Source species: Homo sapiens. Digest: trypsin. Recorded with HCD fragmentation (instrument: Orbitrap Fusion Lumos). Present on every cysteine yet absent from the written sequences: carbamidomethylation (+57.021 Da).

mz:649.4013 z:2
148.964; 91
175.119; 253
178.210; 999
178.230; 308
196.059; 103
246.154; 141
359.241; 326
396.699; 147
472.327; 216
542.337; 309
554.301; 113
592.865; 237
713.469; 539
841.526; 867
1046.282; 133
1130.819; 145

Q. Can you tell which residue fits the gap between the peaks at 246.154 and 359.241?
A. The difference is 113.087, which corresponds to leucine or isoleucine (L/I), residue mass 113.084.

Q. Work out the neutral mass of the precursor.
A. Neutral mass = 2 × (m/z − 1.00728) = 1296.788 Da.

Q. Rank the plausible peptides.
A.
#1 LTK(+114.04)QQLILAR 0.99

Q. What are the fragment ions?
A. y7 (841.526), y6 (713.469), y3 (359.241), y8²⁺ (542.337), y1 (175.119), y9²⁺ (592.865), y4 (472.327), y2 (246.154)